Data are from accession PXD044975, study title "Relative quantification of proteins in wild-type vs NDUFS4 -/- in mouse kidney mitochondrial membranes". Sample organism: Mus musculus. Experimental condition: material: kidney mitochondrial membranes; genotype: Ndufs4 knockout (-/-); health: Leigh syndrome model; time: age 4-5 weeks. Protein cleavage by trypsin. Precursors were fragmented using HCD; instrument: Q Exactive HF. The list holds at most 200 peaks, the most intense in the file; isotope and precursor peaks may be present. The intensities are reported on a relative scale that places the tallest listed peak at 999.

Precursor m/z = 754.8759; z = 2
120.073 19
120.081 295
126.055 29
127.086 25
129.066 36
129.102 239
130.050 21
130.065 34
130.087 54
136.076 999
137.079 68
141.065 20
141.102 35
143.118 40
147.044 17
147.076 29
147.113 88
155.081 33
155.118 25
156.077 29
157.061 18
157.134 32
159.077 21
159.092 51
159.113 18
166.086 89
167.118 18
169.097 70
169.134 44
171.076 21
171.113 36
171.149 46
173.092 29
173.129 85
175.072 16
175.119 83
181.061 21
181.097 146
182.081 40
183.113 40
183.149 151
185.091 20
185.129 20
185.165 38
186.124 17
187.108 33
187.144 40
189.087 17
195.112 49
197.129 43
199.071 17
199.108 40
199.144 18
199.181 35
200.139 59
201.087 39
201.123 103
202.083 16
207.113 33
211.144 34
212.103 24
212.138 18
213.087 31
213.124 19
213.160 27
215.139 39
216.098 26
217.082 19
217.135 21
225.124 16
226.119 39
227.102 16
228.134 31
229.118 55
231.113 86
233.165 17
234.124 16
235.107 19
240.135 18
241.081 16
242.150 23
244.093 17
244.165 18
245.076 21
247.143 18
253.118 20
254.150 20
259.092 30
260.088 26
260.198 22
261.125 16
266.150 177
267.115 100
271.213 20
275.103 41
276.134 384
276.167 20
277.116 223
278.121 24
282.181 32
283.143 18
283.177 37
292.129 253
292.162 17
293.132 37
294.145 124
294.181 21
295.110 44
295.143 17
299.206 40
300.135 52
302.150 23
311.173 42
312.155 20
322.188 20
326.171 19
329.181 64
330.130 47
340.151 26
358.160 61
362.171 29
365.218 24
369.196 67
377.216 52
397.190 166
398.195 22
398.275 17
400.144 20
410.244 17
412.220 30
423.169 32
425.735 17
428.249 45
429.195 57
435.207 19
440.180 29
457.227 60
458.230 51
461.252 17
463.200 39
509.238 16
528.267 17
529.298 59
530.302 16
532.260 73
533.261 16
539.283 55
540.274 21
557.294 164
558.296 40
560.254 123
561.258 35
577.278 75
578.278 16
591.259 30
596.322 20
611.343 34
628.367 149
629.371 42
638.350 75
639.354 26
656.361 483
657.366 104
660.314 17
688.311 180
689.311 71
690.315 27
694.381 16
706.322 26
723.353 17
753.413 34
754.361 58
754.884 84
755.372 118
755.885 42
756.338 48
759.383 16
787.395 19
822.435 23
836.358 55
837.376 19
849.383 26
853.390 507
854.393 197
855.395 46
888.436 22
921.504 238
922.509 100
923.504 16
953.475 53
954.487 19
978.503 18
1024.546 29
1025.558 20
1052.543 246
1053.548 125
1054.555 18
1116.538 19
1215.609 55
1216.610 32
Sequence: KAEEVVPPAMYQF
ID confidence: 0.99
Monoisotopic mass: 1507.7381 Da
Share of listed intensity explained: 65%
Bonds covered: 9 of 12
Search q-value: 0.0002
Source protein: MICOS complex subunit MIC13 (Micos13, Q8R404)
Protein positions: 43-55
Species: Mus musculus
Cleavage: one end was not made by the enzyme
Assignments: 166.086 y1, 294.145 y2, 853.390 y7, 200.139 b2, 329.181 b3, 557.294 b5, 656.361 b6, 425.735 b8(2+), 921.504 b9, 461.252 b9(2+), 1052.543 b10, 1215.609 b11, 276.134 y2-H2O, 277.116 y2-NH3, 440.180 y3-NH3, 836.358 y7-NH3, 183.113 b2-NH3, 311.173 b3-H2O, 312.155 b3-NH3, 539.283 b5-H2O, 638.350 b6-H2O, 529.298 a5, 628.367 a6, 1024.546 a10, 141.102 int PA-CO, 167.118 int PP-CO, 169.097 int PA, 169.134 int VP-CO, 171.149 int VV-CO, 173.092 int AE-CO, 195.112 int PP, 197.129 int VP, 199.144 int VV, 201.087 int AE, 201.123 int EV-CO, 229.118 int EV, 241.081 int EE-H2O, 259.092 int EE, 266.150 int PPA, 267.115 int MY-CO, 292.129 int YQ, 294.181 int VPP, 295.110 int MY, 300.135 int PAM, 330.130 int AEE, 340.151 int EEV-H2O, 358.160 int EEV, 365.218 int VPPA, 397.190 int PPAM, 423.169 int MYQ, 429.195 int AEEV, 457.227 int EEVV, 463.200 int PAMY, 560.254 int PPAMY, 591.259 int PAMYQ, 688.311 int PPAMYQ, 120.081 imm(F), 136.076 imm(Y), 137.079 imm(Y) M+1, 278.121 y2-NH3 M+1, 293.132 int YQ M+1, 398.195 int PPAM M+1, 530.302 a5 M+1, 558.296 b5 M+1, 561.258 int PPAMY M+1, 629.371 a6 M+1, 639.354 b6-H2O M+1, 657.366 b6 M+1, 689.311 int PPAMYQ M+1, 690.315 int PPAMYQ M+2, 854.393 y7 M+1, 855.395 y7 M+2, 922.509 b9 M+1, 1025.558 a10 M+1, 1053.548 b10 M+1, 1054.555 b10 M+2, 1216.610 b11 M+1